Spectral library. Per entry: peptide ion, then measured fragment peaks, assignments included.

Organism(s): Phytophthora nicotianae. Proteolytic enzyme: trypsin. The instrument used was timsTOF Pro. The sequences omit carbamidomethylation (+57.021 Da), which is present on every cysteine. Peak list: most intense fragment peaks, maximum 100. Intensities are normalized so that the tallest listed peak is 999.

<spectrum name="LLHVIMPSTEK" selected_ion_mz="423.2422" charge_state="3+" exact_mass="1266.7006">
<moz>204.0560 232.6590 251.1270 258.9500 259.1510 276.1570 278.0820 281.1450 300.1220 306.6080 309.1770 313.6600 319.0620 320.2410 322.2260 327.9730 339.6260 344.1110 344.1990 344.6260 350.1510 359.1990 364.2340 365.2620 366.1390 377.2070 379.2070 387.1880 390.0520 391.1340 401.1990 405.6610 416.1840 428.3290 429.1980 433.2030 440.2080 446.2350 450.2420 456.2110 457.0670 463.1050 463.3120 464.2420 466.6840 467.2760 474.2110 482.2530 491.2960 497.7730 502.3240 521.3450 525.2660 527.2670 536.1370 541.3520 543.2740 545.0800 545.8140 548.2460 548.3930 549.4030 561.2900 564.1900 576.3910 577.8120 578.3880 579.4630 594.3470 604.4100 608.3570 614.4200 620.4340 624.3270 635.3540 663.1410 674.3100 679.4480 681.4480 686.3750 692.3350 707.4290 713.2490 718.2260 745.4530 765.3010 783.2160 792.3710 800.3870 803.4840 834.2410 904.5130 906.4880 1010.5160 1042.5150 1303.9410 1611.3420 1681.5110</moz>
<intensity>34 65 28 16 17 28 55 96 18 35 36 36 23 27 26 18 49 28 28 32 69 68 387 12 171 111 18 26 21 21 23 27 28 23 18 34 32 33 20 12 21 35 524 446 54 58 73 59 48 36 30 52 86 29 27 25 346 15 26 19 80 17 999 63 839 38 230 10 91 11 26 30 23 28 27 10 50 22 33 24 170 179 14 10 29 27 47 33 60 45 10 25 17 30 47 77 76 13</intensity>
<ann>"" "" "" "" "" "y2" "" "y5++" "" "" "" "" "" "" "" "" "" "" "internal VIM" "" "" "y3-H2O" "b3" "" "" "y3" "" "" "" "" "" "" "" "" "" "" "" "" "" "" "" "" "" "y4" "" "" "" "" "" "" "" "" "" "" "" "" "y5-H2O" "" "" "" "a5" "" "y5" "" "b5" "y10++" "" "" "" "" "" "" "" "" "" "" "y6-H2O" "" "" "" "y6" "b6" "" "" "" "" "" "" "" "" "" "" "" "" "" "" "" ""</ann>
</spectrum>
Estimated probability: 99%